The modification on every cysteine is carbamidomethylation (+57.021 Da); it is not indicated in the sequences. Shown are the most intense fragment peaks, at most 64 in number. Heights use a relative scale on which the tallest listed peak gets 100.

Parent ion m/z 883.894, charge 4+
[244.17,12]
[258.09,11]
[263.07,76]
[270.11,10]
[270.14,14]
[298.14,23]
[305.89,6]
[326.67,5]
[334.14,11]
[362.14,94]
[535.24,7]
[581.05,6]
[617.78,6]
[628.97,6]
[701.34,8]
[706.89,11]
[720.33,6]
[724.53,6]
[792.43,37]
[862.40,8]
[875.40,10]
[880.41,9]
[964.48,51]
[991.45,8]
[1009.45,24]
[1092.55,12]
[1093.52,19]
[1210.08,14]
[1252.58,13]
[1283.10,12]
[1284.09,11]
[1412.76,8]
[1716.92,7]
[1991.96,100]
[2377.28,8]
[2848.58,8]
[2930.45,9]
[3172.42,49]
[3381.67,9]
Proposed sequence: M[Oxidation]DVFSQNMFCAGHPSLKQDACQGDSGGVFAVR 0.90
Formula: C148H226N44O49S4; Calculated mass: 3531.5428 Da; Cleavages seen: 8 of 31; Residues the ladder does not order: M1-D2, F4-A11, G12-H13, P14-A20, G23-D24, S25-R32
Ions assigned: {"b2": 263.07, "b3-CH4SO": 298.14, "a3": 334.14, "b3": 362.14, "y12-H2O++": 617.78, "y8": 792.43, "y10": 964.48, "y11": 1092.55, "y21++": 1093.52, "y12": 1252.58, "y19": 1991.96}

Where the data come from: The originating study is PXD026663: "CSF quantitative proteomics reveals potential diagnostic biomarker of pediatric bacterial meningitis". Organism(s): Homo sapiens. Recorded for this sample: material: cerebrospinal fluid. Protein digestion was performed with trypsin. Acquisition instrument: Q Exactive. Fragment m/z values are singly charged equivalents where a charge could be assigned, and as recorded otherwise.